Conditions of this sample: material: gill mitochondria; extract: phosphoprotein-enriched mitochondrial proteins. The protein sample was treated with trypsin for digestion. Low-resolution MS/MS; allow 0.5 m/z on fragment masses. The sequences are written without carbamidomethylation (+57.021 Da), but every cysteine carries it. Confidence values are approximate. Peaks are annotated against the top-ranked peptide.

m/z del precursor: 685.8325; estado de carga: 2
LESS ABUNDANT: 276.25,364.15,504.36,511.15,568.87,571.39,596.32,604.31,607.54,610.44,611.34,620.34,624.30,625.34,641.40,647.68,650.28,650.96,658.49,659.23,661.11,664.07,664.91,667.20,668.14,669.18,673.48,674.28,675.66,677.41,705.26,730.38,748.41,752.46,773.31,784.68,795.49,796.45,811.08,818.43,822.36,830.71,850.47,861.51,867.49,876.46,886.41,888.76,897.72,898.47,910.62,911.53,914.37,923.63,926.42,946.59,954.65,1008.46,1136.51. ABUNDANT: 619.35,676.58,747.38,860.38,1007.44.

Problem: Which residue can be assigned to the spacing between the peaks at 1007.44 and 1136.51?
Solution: The residue mass of glutamate (E) is 129.04, which matches the gap of 129.07.

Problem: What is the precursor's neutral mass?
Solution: 1369.650 Da, which is the difference m/z − 1.00728 multiplied by 2.

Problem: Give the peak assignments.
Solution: y2+ +TR 276.25 | y5+ +DDL 619.35 | y6+ +Q 747.38 | y7+ +L 860.38 | y8+ +F 1007.44 | y9+ +E 1136.51 | y9++ 568.87 | y10++ +Y 650.28 | b3+ +AYE 364.15 | b4+ +F 511.15 | b5+ +L 624.30 | b6+ +Q 752.46 | b7+ +D 867.49 | a5+ 596.32 | y4+ or y8++ 504.36 | parent-H2O++ 676.58 | y5+ isotope 620.34 | b5+ isotope 625.34 | y6+ isotope 748.41 | y7+ isotope 861.51 | y8+ isotope 1008.46

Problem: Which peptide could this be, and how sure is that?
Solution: AYEFLQDDLTR
ID confidence: 0.99

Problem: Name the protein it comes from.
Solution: C-jun-amino-terminal kinase-interacting protein 4 (CGI_10006022, K1P9J9), residues 743 to 753 (other genes whose proteins hold it: 1).

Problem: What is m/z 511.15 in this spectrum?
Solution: The ion at m/z 511.15 is b4+, corresponding to the first 4 residues (AYEF), charge 1+.

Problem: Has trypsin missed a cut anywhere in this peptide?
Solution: No missed sites.